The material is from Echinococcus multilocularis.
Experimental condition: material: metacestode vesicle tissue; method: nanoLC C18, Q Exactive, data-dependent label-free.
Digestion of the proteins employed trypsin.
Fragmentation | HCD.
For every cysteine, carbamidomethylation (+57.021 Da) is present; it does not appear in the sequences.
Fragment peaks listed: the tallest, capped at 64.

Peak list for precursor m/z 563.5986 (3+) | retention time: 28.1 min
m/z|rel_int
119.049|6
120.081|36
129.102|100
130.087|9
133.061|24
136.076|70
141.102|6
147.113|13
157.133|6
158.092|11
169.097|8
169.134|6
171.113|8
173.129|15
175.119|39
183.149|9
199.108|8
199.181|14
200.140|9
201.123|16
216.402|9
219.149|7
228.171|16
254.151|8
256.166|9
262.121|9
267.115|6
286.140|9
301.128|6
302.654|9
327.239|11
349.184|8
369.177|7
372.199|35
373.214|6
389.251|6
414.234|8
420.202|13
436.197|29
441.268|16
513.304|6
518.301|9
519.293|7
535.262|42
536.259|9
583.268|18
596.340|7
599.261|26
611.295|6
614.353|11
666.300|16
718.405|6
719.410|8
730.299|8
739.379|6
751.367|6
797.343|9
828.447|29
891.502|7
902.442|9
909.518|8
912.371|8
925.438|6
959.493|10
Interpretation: KVGEVTVDMM[Oxidation]YGGMR
Estimated confidence: 80%
Close rivals: KVGEVTVDMMYGGM[Oxidation]R (20%)
Source protein: Citrate synthase (EmuJ_001028500, A0A068YK77); Position in protein: 60-74
Peak labels for the leading candidate: 175.119 [y1]; 420.202 [y4]; 583.268 [y5]; 730.299 [y6]; 228.171 [b2]; 414.234 [b4]; 513.304 [b5]; 614.353 [b6]; 828.447 [b8]; 959.493 [b9]; 158.092 [y1-NH3]; 666.300 [y6-CH4SO]; 797.343 [y7-CH4SO]; 912.371 [y8-CH4SO]; 199.108 [b4-NH3 2+]; 596.340 [b6-H2O]; 286.140 [int. VGE]; 136.076 [immonium Y]